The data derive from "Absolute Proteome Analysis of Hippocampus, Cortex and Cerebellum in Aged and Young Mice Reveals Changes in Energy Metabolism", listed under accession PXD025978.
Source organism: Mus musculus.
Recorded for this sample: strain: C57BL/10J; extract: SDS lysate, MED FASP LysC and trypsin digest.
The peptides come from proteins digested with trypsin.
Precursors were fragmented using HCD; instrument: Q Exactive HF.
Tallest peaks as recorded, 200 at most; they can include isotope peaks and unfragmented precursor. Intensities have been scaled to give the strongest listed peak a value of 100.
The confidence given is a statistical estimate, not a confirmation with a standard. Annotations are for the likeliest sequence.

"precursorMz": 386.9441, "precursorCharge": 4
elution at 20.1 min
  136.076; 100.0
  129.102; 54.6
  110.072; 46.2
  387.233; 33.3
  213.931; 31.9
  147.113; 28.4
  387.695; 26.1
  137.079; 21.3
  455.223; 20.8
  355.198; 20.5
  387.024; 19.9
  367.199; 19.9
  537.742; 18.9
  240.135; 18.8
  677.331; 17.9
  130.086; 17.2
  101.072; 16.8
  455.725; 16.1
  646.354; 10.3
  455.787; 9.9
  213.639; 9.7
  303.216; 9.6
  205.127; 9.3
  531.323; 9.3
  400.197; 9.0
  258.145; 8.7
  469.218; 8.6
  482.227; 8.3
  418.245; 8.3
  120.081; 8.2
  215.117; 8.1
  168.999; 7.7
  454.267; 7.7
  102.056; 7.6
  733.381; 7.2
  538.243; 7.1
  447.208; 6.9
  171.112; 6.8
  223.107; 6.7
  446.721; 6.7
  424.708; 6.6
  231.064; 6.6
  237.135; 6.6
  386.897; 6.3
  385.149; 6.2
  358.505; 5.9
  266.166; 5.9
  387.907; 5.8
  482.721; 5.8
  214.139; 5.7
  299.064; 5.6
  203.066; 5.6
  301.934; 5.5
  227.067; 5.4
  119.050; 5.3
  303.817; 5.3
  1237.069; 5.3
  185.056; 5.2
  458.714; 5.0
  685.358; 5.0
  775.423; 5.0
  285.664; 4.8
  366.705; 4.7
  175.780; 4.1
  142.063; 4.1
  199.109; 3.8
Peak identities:
ion	m/z
y1+ +K	147.113
y2+ +R	303.216
y3+ +D	418.245
y4+ +L	531.323
y4++	266.166
y5+ +D	646.354
y6+ +S	733.381
y6++	367.199
y7++ +D	424.708
y8++ +D	482.227
b2+ +KE	258.145
b3+ +P	355.198
b4+ +V	454.267
y1-H2O+	129.102
y1-NH3+	130.086
y9-NH3++	537.742
b2-H2O+	240.135
Q immonium	101.072
E immonium	102.056
y9-NH3++ isotope	538.243
Best candidate: KEPVQDDSDLDRK
Conf.: 0.99
Elemental formula: C63H105N19O26
Mass error: -0.3 ppm
Taxon: Mus musculus
Neutral mass: 1543.747 Da
Order not fixed by the main ion series: K1-E2